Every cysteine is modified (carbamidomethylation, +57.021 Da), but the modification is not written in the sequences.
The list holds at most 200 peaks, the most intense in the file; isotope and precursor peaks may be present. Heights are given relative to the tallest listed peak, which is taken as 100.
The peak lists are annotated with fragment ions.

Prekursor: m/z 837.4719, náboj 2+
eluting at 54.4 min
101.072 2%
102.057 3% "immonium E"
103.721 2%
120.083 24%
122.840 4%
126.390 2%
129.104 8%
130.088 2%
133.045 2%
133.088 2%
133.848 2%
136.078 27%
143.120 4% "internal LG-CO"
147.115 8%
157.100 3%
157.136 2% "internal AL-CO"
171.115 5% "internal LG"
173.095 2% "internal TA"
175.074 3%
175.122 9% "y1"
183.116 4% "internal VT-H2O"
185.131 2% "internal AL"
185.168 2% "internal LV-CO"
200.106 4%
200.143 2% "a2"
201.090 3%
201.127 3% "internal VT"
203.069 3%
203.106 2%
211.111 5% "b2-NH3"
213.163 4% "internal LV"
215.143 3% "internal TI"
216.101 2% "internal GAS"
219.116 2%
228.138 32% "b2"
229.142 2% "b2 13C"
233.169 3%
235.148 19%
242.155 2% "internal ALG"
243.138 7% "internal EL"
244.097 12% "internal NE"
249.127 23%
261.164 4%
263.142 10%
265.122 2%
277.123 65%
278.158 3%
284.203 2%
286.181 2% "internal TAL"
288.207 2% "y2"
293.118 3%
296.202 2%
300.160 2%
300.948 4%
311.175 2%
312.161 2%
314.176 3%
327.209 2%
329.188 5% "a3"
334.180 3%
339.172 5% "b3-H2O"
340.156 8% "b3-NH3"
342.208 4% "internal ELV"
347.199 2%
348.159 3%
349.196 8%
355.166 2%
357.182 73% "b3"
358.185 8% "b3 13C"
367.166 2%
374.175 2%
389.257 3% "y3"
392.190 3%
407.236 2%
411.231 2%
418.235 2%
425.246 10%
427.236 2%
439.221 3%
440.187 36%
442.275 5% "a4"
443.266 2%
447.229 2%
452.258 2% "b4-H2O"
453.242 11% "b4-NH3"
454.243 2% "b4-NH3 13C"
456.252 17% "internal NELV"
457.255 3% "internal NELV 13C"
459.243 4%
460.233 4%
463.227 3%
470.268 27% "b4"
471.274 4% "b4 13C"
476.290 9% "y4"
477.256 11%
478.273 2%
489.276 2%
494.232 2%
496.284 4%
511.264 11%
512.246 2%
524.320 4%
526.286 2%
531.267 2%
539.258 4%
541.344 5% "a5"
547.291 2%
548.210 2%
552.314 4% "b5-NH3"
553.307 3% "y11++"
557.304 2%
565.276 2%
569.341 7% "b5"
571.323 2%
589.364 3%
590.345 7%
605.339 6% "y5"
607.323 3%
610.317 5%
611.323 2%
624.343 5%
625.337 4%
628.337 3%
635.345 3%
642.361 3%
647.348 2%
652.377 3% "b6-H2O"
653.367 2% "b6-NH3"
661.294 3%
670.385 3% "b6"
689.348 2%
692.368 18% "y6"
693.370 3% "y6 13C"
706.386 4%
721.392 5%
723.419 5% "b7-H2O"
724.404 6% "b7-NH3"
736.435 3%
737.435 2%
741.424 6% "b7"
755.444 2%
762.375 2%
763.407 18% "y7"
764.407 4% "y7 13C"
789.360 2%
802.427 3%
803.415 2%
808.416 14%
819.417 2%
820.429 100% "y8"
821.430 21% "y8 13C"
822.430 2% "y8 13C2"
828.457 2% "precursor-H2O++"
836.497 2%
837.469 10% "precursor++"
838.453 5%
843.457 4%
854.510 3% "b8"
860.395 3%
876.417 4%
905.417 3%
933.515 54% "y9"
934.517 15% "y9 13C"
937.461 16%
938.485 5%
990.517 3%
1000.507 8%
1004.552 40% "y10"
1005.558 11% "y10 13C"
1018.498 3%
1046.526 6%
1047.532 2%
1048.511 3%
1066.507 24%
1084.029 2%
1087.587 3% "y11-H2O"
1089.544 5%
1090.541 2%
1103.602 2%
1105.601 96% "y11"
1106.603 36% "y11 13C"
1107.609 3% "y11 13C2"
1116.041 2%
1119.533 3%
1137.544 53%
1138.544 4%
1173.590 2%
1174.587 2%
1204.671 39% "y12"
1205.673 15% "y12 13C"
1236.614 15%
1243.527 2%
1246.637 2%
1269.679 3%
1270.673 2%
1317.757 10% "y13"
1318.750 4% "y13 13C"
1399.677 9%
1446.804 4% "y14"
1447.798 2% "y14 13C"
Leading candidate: LNELVTALGASESTIR
Chance of being right: 99%
Formula: C71H124N20O26
Calculated mass: 1672.8996 Da
Mass error: +17.7 ppm
Intensity explained: 55%
Backbone bonds with an ion: 14 of 15
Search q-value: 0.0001
Protein match: DeoR/GlpR transcriptional regulator (fruR, A0A1D2KVH2)
Residues: 22-37
Protein's organism: Brochothrix thermosphacta
Measured neutral mass: 1672.929 Da

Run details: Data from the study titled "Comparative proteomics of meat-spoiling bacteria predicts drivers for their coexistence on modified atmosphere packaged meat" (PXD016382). Sample details: material: bacterial cells; medium: meat simulation medium; time: exponential growth phase. The digest was prepared with trypsin. Instrument: Q Exactive HF-X, HCD.